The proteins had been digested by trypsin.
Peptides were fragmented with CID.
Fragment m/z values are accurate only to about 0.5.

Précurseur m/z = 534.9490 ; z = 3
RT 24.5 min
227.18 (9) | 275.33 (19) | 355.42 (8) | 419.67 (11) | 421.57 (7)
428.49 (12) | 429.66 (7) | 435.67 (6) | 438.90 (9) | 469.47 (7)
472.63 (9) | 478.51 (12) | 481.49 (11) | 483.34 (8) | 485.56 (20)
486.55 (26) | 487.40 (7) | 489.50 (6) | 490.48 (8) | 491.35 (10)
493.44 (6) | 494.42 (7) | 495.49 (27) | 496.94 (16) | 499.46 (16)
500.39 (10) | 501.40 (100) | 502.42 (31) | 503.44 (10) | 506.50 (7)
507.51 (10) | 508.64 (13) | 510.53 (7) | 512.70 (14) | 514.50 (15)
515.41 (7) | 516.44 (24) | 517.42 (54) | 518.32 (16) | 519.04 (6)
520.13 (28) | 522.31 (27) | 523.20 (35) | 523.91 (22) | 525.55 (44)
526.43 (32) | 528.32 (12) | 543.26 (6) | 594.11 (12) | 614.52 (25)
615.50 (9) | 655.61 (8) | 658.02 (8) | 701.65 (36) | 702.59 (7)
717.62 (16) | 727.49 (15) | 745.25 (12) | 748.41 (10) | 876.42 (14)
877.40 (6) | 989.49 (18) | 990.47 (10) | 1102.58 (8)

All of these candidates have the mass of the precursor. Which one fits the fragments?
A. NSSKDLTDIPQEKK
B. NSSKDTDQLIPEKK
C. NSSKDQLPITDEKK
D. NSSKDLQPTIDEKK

Option B, NSSKDTDQLIPEKK.

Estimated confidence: very high, 99%
Identified fragments:
m/z 501.40: y4+
m/z 701.65: y12++
m/z 502.42: y4+ 13C
m/z 495.49: b9++
m/z 614.52: y5+
m/z 275.33: y2+
m/z 989.49: b9+
m/z 727.49: y6+
m/z 876.42: b8+
m/z 594.11: y10++
m/z 745.25: y13++
m/z 428.49: y7++
m/z 990.47: b9+ 13C
m/z 748.41: b7+
m/z 438.90: b8++
m/z 615.50: y5+ 13C
m/z 1102.58: b10+
m/z 658.02: y11++
m/z 483.34: y4-H2O+
m/z 877.40: b8+ 13C